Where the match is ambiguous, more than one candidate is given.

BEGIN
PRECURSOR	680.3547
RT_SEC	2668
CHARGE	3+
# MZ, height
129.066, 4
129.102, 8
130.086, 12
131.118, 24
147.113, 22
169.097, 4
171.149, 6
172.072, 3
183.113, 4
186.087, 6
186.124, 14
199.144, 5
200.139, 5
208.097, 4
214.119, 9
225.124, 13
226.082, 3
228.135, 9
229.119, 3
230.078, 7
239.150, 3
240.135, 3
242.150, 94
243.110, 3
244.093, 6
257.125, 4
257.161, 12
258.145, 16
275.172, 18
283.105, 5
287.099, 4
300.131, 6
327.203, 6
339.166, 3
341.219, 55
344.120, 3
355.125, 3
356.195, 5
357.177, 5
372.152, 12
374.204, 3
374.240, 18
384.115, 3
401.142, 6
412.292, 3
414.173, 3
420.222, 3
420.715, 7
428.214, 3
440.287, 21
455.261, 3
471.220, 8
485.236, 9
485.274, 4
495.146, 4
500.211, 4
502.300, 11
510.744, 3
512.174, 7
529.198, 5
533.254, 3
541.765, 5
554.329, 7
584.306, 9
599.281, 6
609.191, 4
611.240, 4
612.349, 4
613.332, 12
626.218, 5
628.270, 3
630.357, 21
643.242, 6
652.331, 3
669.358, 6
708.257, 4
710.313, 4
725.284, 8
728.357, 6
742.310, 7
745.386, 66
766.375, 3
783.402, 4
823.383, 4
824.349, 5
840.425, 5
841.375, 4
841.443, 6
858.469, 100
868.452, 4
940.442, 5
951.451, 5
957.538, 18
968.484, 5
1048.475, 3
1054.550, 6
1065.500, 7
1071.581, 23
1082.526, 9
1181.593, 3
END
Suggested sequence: IQVVNDNGQNVLDQQVQK (confidence 99%)
Formula: C85H143N27O31
Matched intensity: 80%
Cleavages seen: 16 of 17
Neutral mass: 2038.042 Da
Order taken from the database: I1-Q2
Ions assigned:
y7	858.47
b2	242.15
y6	745.39
b3	341.22
y9	1071.58
y1	147.11
b4	440.29
y5	630.36
y2	275.17
y3	374.24
y8	957.54
y2-NH3	258.15
internal VN-CO	186.12
b2-NH3	225.12
internal DQQ	372.15
y2-H2O	257.16
y5-NH3	613.33
y1-NH3	130.09
y4	502.30
b10	1082.53
internal VN	214.12
internal QV	228.14
internal LDQQ	485.24
y1-H2O	129.10
internal DQQV	471.22
internal ND	230.08
b10-NH3	1065.50
b5	554.33
internal NDNG	401.14
internal DQ	244.09
b6	669.36
internal QVV	327.20
internal NGQ	300.13
internal GQ	186.09
y6-NH3	728.36
y7-NH3	841.44
internal VV-CO	171.15
y9-NH3	1054.55
b8	840.43
internal VV	199.14
b9-NH3	951.45
b9	968.48
internal LDQ	357.18
internal QV-CO	200.14
internal QQV	356.20
internal QQ	257.13
b7	783.40
y4-NH3	485.27
internal DNG	287.10
a4	412.29
internal NDN	344.12
b6-NH3	652.33
b7-NH3	766.38
b11	1181.59
internal QN	243.11
internal NG	172.07
internal QNVL	455.26
internal NGQN	414.17
internal LD	229.12
internal VVND	428.21

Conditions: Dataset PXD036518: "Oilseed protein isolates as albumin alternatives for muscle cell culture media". The peptides result from digestion with trypsin. MS2 spectra: HCD, acquired on Orbitrap Exploris 480.